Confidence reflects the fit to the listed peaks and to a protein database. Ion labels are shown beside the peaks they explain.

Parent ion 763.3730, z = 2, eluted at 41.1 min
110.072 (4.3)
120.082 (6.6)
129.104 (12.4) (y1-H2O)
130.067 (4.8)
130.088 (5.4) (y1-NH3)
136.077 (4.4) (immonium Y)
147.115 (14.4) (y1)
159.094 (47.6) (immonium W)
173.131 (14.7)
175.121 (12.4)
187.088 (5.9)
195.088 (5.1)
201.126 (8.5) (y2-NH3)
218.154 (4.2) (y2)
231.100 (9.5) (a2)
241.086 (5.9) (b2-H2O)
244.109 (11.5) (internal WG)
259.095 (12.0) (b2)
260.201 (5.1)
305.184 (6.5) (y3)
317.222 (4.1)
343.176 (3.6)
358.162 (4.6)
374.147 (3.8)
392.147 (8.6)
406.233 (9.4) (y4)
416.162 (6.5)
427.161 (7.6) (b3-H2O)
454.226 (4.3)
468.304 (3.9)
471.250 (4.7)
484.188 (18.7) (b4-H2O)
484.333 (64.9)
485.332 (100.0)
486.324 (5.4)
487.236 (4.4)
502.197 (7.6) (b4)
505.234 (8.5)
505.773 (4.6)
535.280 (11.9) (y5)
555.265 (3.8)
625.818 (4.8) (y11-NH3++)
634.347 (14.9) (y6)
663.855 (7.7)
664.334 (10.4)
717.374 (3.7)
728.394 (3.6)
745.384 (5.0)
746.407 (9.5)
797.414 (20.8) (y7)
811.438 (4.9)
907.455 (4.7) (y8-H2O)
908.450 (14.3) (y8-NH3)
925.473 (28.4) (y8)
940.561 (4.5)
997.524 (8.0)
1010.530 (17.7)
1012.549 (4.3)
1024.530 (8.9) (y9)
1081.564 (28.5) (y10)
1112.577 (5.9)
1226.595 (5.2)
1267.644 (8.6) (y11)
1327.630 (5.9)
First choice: EEWGVQYVETSAK (prob. 0.99)
Modified residues: none | Formula: C68H100N16O24 | Calculated monoisotopic mass: 1524.7096 Da | Precursor mass error: +14.3 ppm | Matched intensity: 46% | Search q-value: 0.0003 | Source protein: Ras-related protein Ral-B (RALB, P11234) | Protein's organism: Homo sapiens | Precursor neutral mass: 1524.731 Da

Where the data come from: The sample was obtained from Homo sapiens. Recorded for this sample: strain: HK-2; material: cells; treatment: sodium oxalate. Protease for the digest: trypsin. Mass spectrometer Q Exactive, fragmentation HCD.